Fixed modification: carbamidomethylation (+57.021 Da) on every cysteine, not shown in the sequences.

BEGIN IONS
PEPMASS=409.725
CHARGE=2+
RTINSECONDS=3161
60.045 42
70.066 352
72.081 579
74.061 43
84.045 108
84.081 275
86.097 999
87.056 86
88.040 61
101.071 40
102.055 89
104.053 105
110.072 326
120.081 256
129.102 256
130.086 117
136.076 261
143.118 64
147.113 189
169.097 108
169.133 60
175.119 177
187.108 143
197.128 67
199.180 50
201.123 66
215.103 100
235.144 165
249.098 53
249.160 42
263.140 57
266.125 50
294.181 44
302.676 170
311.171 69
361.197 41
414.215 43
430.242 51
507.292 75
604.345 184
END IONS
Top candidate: VDPVNFK
Match confidence: 95%
Molecular formula: C38H59N9O11; Calculated mass: 817.4334 Da; Backbone bonds with an ion: 4 of 6; Precursor neutral mass: 817.435 Da; Order not shown by the fragments: V1-D2, V4-N5
Peak annotations: 147.11 -> y1 +K, 294.18 -> y2 +F, 507.29 -> y4 +VN, 604.35 -> y5 +P, 302.68 -> y5^2, 215.10 -> b2 +VD, 129.10 -> y1-18, 130.09 -> y1-17, 187.11 -> a2, 311.17 -> PVN internal, 70.07 -> imm(P), 72.08 -> imm(V), 84.08 -> imm(K-17), 87.06 -> imm(N), 88.04 -> imm(D), 120.08 -> imm(F)

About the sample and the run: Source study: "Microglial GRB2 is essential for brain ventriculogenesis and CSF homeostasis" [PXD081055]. Taxon: Mus musculus. Digestion: trypsin. MS/MS on Q Exactive Plus, fragmentation by HCD.